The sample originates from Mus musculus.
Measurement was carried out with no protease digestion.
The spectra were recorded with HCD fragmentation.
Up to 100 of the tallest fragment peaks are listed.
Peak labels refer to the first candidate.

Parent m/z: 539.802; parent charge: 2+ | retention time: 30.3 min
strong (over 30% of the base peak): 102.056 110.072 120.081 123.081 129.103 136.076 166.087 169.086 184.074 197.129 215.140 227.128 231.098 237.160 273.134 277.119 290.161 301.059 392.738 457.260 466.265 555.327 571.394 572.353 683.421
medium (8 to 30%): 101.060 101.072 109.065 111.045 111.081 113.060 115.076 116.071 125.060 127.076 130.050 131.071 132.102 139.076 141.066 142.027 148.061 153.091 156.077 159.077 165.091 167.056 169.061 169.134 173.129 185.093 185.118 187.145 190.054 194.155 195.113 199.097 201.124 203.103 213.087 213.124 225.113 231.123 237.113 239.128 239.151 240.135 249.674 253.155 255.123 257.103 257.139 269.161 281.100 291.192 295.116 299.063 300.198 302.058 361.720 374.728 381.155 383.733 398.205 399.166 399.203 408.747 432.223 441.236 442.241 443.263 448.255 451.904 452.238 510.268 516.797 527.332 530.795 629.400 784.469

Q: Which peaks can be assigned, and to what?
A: 166.087: y1, 442.241: b4, 555.327: b5, 683.421: b6, 784.469: b7, 392.738: b7++, 457.260: b8++, 277.119: y2-H2O, 239.151: b2-NH3, 269.161: b5-H2O++, 383.733: b7-H2O++, 448.255: b8-H2O++, 527.332: a5, 530.795: p-H2O++, 102.056: immonium E, 120.081: immonium F

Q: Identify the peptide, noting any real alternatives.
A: VRDALKTEF
Reliability: very high, 98%

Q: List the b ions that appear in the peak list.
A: b4, b5, b6, b7 and b8.

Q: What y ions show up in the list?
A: y1.

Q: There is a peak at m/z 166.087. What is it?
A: The annotation at m/z 166.087 is y1, which stands for the last residue (F), charge 1+.

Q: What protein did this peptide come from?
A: ATP synthase F(1) complex subunit epsilon, mitochondrial (Atp5f1e, P56382), residues 23 to 31.